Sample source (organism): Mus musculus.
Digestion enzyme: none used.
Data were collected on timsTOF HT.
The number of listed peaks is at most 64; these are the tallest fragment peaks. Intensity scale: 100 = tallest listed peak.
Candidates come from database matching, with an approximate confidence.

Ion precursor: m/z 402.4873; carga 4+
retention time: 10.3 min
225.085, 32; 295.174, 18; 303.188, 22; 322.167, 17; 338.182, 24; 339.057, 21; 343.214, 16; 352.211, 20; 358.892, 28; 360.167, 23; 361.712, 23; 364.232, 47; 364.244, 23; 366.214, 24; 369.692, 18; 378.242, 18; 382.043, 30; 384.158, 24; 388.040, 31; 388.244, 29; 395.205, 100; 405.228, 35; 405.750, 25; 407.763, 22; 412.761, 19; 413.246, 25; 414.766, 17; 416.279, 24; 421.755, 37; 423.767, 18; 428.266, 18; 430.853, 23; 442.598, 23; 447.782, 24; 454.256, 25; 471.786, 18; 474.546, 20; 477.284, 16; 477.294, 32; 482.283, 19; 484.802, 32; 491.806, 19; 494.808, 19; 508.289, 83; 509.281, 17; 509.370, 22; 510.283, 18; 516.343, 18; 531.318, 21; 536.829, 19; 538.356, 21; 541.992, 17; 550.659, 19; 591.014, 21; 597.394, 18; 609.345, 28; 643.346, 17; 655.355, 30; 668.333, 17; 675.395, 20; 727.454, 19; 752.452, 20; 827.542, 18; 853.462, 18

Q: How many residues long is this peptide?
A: It has 13 residues.

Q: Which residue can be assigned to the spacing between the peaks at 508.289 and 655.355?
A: The gap is 147.066, which matches phenylalanine (F), residue mass 147.068.

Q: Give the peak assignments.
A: 395.205: y3, 508.289: y4, 364.232: b6++, 655.355: y5, 338.182: y2, 727.454: b6, 428.266: b7++

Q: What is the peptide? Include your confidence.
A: TKVRKNQPFLGYR
P(correct): 99%